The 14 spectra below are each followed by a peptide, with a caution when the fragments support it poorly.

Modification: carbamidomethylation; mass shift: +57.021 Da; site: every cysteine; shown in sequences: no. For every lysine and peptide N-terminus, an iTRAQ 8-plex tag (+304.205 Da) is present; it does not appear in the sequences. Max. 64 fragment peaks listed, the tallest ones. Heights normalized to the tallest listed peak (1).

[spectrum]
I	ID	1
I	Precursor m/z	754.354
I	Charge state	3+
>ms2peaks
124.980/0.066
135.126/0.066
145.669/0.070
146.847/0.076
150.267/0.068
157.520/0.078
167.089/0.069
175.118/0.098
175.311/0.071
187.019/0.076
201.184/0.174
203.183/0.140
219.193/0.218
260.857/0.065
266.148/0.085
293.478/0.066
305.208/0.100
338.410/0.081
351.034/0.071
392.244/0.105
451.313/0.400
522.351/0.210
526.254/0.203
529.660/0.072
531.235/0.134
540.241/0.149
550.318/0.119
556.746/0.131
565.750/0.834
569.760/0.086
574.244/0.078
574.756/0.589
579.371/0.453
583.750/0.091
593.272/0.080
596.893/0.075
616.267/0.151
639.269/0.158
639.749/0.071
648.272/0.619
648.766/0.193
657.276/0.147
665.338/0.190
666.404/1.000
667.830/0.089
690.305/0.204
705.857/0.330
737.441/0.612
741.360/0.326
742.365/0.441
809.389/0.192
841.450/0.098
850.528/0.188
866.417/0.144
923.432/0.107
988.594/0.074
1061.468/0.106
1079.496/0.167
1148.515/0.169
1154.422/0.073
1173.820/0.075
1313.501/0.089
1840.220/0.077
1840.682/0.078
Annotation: 451.313 y1, 522.351 y2, 579.371 y3, 666.404 y4, 737.441 y5, 850.528 y6, 392.244 b1, 550.318 b3, 665.338 b4, 809.389 b6, 866.417 b7, 923.432 b8, 1079.496 b10-H3PO4, 305.208 intact tag
Top candidate: SSADGSGGS(ph)SSM(ox)LASGAK
Match probability: 60%
Other possibilities: SSADGSGGSS(ph)SM(ox)LASGAK, probability 35%; SSADGSGGSSS(ph)M(ox)LASGAK, probability 5%
Same sequence; the site is what is uncertain.

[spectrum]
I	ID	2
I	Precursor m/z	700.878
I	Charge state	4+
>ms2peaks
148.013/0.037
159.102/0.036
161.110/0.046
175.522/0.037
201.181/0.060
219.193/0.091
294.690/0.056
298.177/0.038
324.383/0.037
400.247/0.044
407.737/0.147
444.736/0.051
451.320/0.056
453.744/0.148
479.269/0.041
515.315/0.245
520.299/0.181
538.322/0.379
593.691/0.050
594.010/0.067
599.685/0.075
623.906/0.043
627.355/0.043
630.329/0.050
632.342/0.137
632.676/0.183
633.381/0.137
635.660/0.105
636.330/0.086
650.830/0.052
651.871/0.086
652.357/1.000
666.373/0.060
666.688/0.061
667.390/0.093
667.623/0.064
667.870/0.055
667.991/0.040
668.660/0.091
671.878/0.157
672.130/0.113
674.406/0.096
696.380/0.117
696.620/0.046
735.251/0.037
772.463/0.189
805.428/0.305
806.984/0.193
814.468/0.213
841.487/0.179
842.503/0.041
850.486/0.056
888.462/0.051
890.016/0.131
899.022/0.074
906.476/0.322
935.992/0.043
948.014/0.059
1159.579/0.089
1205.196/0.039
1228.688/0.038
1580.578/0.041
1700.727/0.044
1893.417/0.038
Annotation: 451.320 y1, 294.690 y2++, 814.468 y4, 407.737 y4++, 674.406 y6++, 772.463 y8++, 515.315 y8+++, 948.014 y11++, 632.342 y11+++, 520.299 b3, 633.381 b4, 805.428 b6, 906.476 b7, 806.984 y9-H3PO4++, 850.486 y10-H3PO4++, 899.022 y11-H3PO4++, 888.462 b7-H2O, 1159.579 b10-H3PO4, 696.380 precursor-H2O++++, 696.620 precursor-NH3++++, 298.177 internal PVT, 632.676 y11+++ M+1
Top candidate: SAGLGDTPSS(ph)PVTKPEHK
Match probability: 95%
Other possibilities: none
Calculated mass: 2799.4936 Da
Bond coverage: 9 of 17
Stretches of unproven order: S1-G3, G5-D6, P8-S10, P11-V12, T13-K14, P15-E16

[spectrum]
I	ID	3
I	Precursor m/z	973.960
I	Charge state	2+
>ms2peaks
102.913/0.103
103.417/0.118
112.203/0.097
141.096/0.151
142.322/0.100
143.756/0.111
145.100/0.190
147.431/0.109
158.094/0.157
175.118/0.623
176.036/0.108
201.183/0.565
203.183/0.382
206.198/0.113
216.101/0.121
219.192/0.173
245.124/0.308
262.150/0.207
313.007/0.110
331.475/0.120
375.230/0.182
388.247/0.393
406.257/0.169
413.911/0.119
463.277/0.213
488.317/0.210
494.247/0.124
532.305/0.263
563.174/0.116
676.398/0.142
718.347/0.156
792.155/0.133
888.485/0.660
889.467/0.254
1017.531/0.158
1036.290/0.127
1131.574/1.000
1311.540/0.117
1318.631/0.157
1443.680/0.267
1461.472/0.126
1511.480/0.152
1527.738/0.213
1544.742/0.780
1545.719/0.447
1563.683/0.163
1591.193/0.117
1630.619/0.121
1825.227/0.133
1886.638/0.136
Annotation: 175.118 y1, 262.150 y2, 375.230 y3, 488.317 y4, 888.485 y8, 1017.531 y9, 1131.574 y10, 406.257 b1, 463.277 b2, 158.094 y1-NH3, 245.124 y2-NH3, 1443.680 y14-H3PO4, 532.305 b3-H3PO4, 216.101 internal NT
Top candidate: TGS(ph)ADNEGNTQLLSR
Match probability: 99%
Other possibilities: none
Calculated mass: 1945.9049 Da
Bond coverage: 9 of 14
Stretches of unproven order: S3-D5, G8-Q11

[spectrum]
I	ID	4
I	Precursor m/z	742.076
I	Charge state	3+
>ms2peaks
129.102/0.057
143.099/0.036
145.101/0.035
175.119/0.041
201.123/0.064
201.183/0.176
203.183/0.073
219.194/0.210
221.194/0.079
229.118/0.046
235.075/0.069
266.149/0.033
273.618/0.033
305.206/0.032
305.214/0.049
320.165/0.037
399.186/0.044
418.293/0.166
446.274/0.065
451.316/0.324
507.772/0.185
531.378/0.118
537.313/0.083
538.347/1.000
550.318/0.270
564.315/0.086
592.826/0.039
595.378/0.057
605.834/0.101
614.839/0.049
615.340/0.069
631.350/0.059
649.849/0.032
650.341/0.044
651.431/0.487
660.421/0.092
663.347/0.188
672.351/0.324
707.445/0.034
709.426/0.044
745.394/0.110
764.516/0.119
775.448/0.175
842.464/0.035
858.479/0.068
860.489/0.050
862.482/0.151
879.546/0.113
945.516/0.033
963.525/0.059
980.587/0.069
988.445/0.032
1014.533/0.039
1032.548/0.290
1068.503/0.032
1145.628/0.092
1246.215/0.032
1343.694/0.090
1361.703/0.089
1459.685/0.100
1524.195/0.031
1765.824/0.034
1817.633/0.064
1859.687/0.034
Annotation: none made
Top candidate: none found

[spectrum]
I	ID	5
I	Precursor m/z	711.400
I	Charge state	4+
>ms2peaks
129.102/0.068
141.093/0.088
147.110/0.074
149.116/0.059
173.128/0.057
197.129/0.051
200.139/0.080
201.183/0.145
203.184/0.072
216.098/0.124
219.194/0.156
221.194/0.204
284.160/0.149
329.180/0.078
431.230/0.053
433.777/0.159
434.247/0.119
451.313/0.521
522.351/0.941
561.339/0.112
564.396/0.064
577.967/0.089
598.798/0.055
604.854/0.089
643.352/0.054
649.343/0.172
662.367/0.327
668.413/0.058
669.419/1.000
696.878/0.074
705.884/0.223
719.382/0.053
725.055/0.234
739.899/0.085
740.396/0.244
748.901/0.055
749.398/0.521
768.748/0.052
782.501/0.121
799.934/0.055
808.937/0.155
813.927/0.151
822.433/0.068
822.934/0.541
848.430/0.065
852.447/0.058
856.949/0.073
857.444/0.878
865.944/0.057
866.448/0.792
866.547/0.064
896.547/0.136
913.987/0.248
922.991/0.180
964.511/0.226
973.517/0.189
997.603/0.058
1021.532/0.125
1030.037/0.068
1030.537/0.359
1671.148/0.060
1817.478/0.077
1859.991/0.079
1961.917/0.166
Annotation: 451.313 y1, 522.351 y2, 669.419 y3, 782.501 y4, 896.547 y5, 997.603 y6, 434.247 b1, 866.547 b2, 433.777 b2++, 561.339 b5++, 604.854 b6++, 662.367 b7++, 705.884 b8++, 749.398 b9++, 822.934 b10++, 866.448 b11++, 922.991 b12++, 973.517 b13++, 1030.537 b14++, 852.447 y13-NH3++, 696.878 b8-H2O++, 740.396 b9-H2O++, 813.927 b10-H2O++, 857.444 b11-H2O++, 913.987 b12-H2O++, 964.511 b13-H2O++, 1021.532 b14-H2O++, 216.098 internal TN, 329.180 internal LTN
Top candidate: EKPSASDSSFSLTNLFAK picked at isotope +1
Match probability: 99%
Other possibilities: none
Calculated mass: 2840.5688 Da
Bond coverage: 15 of 17
Stretches of unproven order: P3-A5

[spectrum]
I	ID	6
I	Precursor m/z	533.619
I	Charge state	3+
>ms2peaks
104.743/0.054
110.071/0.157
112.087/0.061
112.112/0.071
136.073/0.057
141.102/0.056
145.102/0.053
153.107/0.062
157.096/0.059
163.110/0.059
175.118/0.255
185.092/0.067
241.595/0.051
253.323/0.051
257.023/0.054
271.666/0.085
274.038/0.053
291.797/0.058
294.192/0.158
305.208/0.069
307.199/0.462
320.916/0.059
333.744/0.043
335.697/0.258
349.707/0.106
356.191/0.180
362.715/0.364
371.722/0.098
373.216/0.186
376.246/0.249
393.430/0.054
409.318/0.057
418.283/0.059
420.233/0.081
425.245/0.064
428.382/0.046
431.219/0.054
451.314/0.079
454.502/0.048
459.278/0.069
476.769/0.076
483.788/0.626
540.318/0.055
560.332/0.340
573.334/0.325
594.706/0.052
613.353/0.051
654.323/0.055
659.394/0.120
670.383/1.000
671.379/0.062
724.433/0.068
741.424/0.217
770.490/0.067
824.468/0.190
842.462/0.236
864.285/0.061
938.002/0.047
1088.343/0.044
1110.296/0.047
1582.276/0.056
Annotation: 175.118 y1, 373.216 y3, 573.334 y5, 670.383 y6, 335.697 y6++, 741.424 y7, 842.462 y8, 376.246 b1, 356.191 y3-NH3, 824.468 y8-H2O, 459.278 b2-H3PO4, 560.332 b3-H3PO4, 659.394 b4-H3PO4, 157.096 internal PS-CO, 185.092 internal PS, 112.087 Imm-R-NH3, 305.208 intact tag, 671.379 y6 M+1
Top candidate: AT(ph)TVTAPSLPTR
Match probability: 65%
Other possibilities: ATT(ph)VTAPSLPTR, probability 30%
Same sequence; the site is what is uncertain.

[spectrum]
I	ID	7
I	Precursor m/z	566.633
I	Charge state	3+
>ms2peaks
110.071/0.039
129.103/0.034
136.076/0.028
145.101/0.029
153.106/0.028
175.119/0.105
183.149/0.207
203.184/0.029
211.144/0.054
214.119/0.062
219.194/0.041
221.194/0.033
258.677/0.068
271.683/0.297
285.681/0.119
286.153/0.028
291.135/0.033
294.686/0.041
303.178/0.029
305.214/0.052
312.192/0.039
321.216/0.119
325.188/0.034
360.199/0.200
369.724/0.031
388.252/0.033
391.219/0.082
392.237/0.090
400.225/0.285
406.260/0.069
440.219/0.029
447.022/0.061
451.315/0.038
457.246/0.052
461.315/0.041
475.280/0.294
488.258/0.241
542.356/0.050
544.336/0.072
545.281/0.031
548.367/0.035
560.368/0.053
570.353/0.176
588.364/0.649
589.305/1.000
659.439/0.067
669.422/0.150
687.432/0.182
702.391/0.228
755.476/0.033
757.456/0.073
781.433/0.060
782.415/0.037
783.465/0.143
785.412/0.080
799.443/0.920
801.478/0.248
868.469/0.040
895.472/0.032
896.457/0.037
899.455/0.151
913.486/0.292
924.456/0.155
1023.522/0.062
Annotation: 175.119 y1, 303.178 y2, 360.199 y3, 488.258 y4, 589.305 y5, 702.391 y6, 799.443 y7, 400.225 y7++, 913.486 y8, 457.246 y8++, 406.260 b1, 785.412 b4, 899.455 b5, 286.153 y2-NH3, 781.433 y7-H2O, 782.415 y7-NH3, 391.219 y7-H2O++, 895.472 y8-H2O, 896.457 y8-NH3, 475.280 b2-H3PO4, 588.364 b3-H3PO4, 687.432 b4-H3PO4, 801.478 b5-H3PO4, 183.149 internal PL-CO, 211.144 internal PL, 214.119 internal VN, 312.192 internal PLT, 325.188 internal NPL, 305.214 intact tag
Top candidate: TS(ph)LVNPLTQGQR
Match probability: 95%
Other possibilities: none
Calculated mass: 1696.8816 Da
Bond coverage: 9 of 11
Stretches of unproven order: S2-V4

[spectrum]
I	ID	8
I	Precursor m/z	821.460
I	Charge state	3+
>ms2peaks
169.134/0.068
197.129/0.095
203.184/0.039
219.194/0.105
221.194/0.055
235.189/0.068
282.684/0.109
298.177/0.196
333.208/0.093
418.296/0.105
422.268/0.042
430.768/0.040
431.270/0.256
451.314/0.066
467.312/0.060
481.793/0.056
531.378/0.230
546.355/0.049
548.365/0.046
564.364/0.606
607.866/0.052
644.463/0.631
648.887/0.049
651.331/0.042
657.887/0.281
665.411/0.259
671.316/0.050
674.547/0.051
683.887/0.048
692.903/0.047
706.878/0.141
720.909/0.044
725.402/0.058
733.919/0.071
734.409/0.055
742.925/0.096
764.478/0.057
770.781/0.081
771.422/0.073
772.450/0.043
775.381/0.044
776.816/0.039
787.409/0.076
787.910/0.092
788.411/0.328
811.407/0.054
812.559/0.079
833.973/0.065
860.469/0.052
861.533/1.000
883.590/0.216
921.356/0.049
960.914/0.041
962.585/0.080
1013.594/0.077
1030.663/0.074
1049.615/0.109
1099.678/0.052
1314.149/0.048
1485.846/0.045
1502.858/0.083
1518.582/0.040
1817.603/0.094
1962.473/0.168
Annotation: none made
Top candidate: no confident match

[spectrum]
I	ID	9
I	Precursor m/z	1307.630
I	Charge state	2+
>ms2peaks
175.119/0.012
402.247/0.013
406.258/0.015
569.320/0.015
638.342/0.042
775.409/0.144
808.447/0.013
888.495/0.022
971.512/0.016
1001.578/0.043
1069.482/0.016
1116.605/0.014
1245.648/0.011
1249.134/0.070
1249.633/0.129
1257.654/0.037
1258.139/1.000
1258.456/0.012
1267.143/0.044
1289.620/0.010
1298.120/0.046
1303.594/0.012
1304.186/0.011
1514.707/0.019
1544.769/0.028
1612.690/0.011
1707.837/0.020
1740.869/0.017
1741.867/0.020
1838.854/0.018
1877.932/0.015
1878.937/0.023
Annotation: 175.119 y1, 402.247 y3, 775.409 y6, 888.495 y7, 1001.578 y8, 1116.605 y9, 1245.648 y10, 1544.769 y13, 1707.837 y14, 1877.932 y16, 406.258 b1, 569.320 b2, 1069.482 b6, 1612.690 b11, 1838.854 b13, 638.342 b3-H3PO4, 808.447 b5-H3PO4, 971.512 b6-H3PO4, 1514.707 b11-H3PO4, 1740.869 b13-H3PO4, 1258.139 precursor-H3PO4++, 1298.120 precursor-H2O++, 1741.867 b13-H3PO4 M+1, 1878.937 y16 M+1
Top candidate: TYS(ph)GLYGNQEDLLPFELNR picked at isotope +1
Match probability: 99%
Other possibilities: none
Calculated mass: 2612.2467 Da
Bond coverage: 12 of 18
Stretches of unproven order: G4-L5, G7-Q9, P14-E16, L17-N18

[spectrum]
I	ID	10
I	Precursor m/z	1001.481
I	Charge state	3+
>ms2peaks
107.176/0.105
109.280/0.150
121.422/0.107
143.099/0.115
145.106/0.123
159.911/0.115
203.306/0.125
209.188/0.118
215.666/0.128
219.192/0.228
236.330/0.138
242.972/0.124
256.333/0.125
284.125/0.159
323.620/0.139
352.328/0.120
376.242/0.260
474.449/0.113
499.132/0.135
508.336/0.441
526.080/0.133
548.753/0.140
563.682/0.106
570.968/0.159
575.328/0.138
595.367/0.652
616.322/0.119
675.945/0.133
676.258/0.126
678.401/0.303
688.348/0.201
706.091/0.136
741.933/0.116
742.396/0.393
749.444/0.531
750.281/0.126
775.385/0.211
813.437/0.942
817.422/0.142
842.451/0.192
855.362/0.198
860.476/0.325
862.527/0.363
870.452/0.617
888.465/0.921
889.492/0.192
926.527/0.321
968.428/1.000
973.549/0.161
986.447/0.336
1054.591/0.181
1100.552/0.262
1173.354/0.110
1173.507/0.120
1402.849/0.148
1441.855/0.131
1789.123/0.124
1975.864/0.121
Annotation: none made
Top candidate: unassigned

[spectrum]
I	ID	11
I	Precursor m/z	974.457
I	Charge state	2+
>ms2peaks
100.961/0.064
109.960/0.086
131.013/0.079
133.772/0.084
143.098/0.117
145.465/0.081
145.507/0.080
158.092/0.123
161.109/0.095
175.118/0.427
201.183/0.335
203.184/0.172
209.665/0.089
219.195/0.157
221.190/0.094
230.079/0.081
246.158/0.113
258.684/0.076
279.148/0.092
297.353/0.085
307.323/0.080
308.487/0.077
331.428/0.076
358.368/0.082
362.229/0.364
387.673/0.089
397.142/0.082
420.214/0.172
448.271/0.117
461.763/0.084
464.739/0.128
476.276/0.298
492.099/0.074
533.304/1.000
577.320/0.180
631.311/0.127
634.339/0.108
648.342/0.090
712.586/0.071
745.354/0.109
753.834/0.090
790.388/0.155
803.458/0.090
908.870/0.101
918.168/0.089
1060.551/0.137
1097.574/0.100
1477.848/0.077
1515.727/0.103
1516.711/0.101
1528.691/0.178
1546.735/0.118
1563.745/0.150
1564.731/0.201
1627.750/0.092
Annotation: 175.118 y1, 246.158 y2, 420.214 y4, 533.304 y5, 648.342 y6, 1060.551 y11, 362.229 b1, 476.276 b2, 577.320 b3, 634.339 b4, 1528.691 b13, 158.092 y1-NH3, 631.311 y6-NH3, 745.354 y7-NH3, 790.388 b6-H3PO4, 448.271 a2, 230.079 internal ND
Top candidate: GNTGSS(ph)VGAANDLSSAR
Match probability: 60%
Other possibilities: GNTGS(ph)SVGAANDLSSAR, probability 35%
Same sequence; the site is what is uncertain.

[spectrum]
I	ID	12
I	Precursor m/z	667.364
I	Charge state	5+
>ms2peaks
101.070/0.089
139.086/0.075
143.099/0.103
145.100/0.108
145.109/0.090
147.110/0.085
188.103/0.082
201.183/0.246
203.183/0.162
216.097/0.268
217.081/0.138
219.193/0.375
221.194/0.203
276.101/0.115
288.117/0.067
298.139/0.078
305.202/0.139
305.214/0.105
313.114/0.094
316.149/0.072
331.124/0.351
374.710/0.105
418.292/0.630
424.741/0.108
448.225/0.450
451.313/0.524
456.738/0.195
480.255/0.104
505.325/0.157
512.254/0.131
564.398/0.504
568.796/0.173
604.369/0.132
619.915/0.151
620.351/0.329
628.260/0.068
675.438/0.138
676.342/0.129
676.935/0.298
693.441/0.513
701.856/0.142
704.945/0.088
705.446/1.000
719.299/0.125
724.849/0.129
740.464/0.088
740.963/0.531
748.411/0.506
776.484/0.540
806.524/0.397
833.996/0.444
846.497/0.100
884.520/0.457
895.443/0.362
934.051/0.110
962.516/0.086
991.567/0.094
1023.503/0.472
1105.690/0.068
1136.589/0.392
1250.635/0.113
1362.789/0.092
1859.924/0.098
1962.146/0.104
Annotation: 451.313 y1, 564.398 y2, 693.441 y3, 806.524 y4, 619.915 y5++, 676.935 y6++, 705.446 y7++, 740.963 y8++, 776.484 y9++, 833.996 y10++, 884.520 y11++, 934.051 y12++, 991.567 y13++, 418.292 b1, 505.325 b2, 620.351 b3, 748.411 b4, 895.443 b5, 1023.503 b6, 1136.589 b7, 1250.635 b8, 675.438 y3-H2O, 1859.924 b15-CH4SO, 188.103 internal NT-CO, 216.097 internal NT, 217.081 internal TD, 276.101 internal QM(ox), 288.117 internal TDA, 298.139 internal TDV-H2O, 313.114 internal SDQ-H2O, 316.149 internal TDV, 331.124 internal SDQ, 604.369 internal GNK, 101.070 Imm-Q, 305.214 intact tag
Top candidate: ISDQM(ox)QINTDVTDAAGNKIEIK
Match probability: 99%
Other possibilities: none
Calculated mass: 3331.8061 Da
Bond coverage: 21 of 21
Stretches of unproven order: none

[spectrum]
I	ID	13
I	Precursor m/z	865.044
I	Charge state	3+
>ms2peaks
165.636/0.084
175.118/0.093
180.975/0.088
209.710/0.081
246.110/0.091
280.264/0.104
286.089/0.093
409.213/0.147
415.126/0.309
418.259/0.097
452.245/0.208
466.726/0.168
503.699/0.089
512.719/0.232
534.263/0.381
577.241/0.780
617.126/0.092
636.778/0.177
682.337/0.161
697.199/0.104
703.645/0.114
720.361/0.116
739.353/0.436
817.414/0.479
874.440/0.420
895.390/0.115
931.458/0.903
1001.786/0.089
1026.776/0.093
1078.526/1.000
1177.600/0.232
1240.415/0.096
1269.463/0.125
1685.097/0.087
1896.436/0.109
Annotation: 175.118 y1, 534.263 y5, 720.361 y7, 817.414 y8, 409.213 y8++, 874.440 y9, 931.458 y10, 1078.526 y11, 1177.600 y12, 452.245 b1, 682.337 b3, 739.353 b4, 1269.463 b8, 246.110 internal TSG
Top candidate: M(ox)TEGSS(ph)M(ox)EFVFGGPSVTSGNR
Match probability: 65%
Other possibilities: M(ox)TEGS(ph)SM(ox)EFVFGGPSVTSGNR, probability 30%
Same sequence; the site is what is uncertain.

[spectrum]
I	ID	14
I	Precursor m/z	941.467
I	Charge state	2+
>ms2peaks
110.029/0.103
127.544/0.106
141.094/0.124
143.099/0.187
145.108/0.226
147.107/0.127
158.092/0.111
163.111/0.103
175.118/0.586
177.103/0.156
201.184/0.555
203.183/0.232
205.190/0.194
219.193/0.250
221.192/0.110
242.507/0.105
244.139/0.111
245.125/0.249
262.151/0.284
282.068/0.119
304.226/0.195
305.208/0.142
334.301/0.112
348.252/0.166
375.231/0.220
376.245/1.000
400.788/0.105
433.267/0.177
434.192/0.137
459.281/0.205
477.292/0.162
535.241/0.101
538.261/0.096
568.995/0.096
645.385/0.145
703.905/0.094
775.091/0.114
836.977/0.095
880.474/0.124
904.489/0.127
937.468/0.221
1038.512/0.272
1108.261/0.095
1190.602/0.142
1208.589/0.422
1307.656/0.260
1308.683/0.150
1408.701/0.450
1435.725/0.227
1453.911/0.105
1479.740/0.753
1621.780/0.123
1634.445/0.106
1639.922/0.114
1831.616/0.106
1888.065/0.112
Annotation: 175.118 y1, 262.151 y2, 375.231 y3, 937.468 y8, 1038.512 y9, 376.245 b1, 477.292 b2, 158.092 y1-NH3, 244.139 y2-H2O, 245.125 y2-NH3, 1208.589 y11-H3PO4, 1307.656 y12-H3PO4, 1408.701 y13-H3PO4, 459.281 b2-H2O, 645.385 b4-H3PO4, 904.489 b7-H3PO4, 348.252 a1, 305.208 intact tag
Top candidate: ATVS(ph)TTGFQTEISR
Match probability: 50%
Other possibilities: ATVST(ph)TGFQTEISR, probability 45%
Same sequence; the site is what is uncertain.

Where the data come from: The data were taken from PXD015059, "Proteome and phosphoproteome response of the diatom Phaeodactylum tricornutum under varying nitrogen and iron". Species of origin: Phaeodactylum tricornutum. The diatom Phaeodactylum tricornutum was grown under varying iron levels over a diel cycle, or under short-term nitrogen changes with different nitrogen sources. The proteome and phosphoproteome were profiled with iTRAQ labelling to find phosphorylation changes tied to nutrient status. Tandem mass spectra were obtained on LTQ Orbitrap Velos.